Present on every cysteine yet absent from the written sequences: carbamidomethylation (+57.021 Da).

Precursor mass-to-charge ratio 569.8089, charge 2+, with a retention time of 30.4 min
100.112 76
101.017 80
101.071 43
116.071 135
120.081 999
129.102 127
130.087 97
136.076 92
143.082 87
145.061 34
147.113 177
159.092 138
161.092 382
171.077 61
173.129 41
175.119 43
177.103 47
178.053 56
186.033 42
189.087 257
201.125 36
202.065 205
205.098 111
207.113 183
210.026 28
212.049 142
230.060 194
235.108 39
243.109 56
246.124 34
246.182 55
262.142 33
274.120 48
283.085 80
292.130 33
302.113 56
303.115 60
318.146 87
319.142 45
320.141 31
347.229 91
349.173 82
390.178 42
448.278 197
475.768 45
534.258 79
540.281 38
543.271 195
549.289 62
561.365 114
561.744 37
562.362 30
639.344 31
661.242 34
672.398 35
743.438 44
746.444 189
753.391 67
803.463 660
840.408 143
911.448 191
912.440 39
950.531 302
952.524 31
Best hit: TSFGGQITTVK - 99%
Matched intensity: 62%
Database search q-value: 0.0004
Identified fragments:
y1+: 147.113
y2+: 246.182
y3+: 347.229
y4+: 448.278
y5+: 561.365
y7+: 746.444
y8+: 803.463
y9+: 950.531
y9++: 475.768
b2+: 189.087
y1-H2O+: 129.102
y1-NH3+: 130.087
y6-NH3+: 672.398
b2-H2O+: 171.077
b3-H2O+: 318.146
a2+: 161.092
TV-CO internal: 173.129
FG-CO internal: 177.103
TV internal: 201.125
FG internal: 205.098
SF-CO internal: 207.113
SF internal: 235.108
GGQ internal: 243.109
SFG-H2O internal: 274.120
SFG internal: 292.130
FGGQ internal: 390.178
immonium Q: 101.071
immonium F: 120.081

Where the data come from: The proteins were cleaved with trypsin. The spectra were recorded on Q Exactive.